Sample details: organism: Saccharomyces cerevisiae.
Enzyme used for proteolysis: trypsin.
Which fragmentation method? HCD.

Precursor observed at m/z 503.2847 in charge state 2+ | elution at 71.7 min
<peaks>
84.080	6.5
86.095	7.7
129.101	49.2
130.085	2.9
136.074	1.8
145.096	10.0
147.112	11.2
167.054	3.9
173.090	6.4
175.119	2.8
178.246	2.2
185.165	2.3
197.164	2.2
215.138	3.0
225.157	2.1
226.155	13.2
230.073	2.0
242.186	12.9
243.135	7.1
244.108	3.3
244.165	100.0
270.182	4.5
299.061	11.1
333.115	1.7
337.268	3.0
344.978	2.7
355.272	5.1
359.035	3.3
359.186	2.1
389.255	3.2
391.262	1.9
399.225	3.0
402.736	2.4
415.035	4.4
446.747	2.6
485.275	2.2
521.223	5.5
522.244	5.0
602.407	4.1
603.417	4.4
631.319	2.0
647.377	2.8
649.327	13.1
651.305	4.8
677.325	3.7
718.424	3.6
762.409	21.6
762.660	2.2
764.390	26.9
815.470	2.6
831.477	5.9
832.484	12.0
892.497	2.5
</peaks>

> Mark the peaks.
84.08  imm. K-NH3
86.10  imm. L/I
129.10  y1-H2O
130.09  y1-NH3
136.07  imm. Y
147.11  y1
215.14  internal LE-CO
225.16  b2-NH3
226.16  y2-H2O
242.19  b2
243.14  internal LE
244.17  y2
355.27  b3
359.19  y3
446.75  y7 2+
521.22  internal LEYD
647.38  b5
651.31  y5
762.41  b6
764.39  y6

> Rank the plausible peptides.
{"LKLEYDPK": 0.99}

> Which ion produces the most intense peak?
The peak at m/z 244.165 is assigned to y2, which represents the last 2 residues (PK), charge 1+.

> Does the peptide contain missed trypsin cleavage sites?
1 altogether: after K2.